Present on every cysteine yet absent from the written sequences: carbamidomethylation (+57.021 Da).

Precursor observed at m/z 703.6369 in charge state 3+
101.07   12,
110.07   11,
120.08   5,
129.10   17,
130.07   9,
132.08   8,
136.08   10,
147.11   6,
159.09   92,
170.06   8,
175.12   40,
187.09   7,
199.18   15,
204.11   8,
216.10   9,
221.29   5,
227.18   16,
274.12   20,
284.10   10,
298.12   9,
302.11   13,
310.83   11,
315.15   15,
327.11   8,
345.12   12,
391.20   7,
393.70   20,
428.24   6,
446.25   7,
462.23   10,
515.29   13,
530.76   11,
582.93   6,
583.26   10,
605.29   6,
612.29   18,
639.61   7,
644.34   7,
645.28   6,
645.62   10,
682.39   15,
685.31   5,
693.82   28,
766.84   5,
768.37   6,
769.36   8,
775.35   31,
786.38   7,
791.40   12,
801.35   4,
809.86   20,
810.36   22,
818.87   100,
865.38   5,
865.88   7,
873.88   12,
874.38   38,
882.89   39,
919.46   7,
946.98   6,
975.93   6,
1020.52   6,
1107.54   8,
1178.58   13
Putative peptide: (+43.01)-DWQSYYYHHPQDRDR - firm, 99%
Mods: carbamylation on the N-terminus
Chemical formula: C93H121N29O29
Theoretical neutral mass: 2107.8885 Da
Bond coverage: 11 of 14
Protein match: Heterogeneous nuclear ribonucleoprotein U-like protein 2 (HNRNPUL2, Q1KMD3)
Species: Homo sapiens
Neutral mass: 2107.889 Da
Order taken from the database: P10-D12, R13-D14
Ions assigned: imm Q (101.07), imm H (110.07), imm Y (136.08), imm W (159.09), y1 (175.12), QS internal (216.10), WQ internal (315.15), b2-H2O (327.11), b2 (345.12), y6++ (393.70), y3-H2O (428.24), y3 (446.25), y7++ (462.23), y8++ (530.76), y9++ (612.29), y10-NH3++ (685.31), y10++ (693.82), y11-NH3++ (766.84), y6-H2O (768.37), y6-NH3 (769.36), y11++ (775.35), y6 (786.38), y12-H2O++ (809.86), y12-NH3++ (810.36), y12++ (818.87), y13-H2O++ (873.88), y13-NH3++ (874.38), y13++ (882.89), y14++ (975.93)

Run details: Sample from Homo sapiens. Experimental condition: material: bladder tissue; method: LC-MS/MS, Q Exactive HF. The enzyme used for digestion was trypsin. Fragmentation mode: HCD.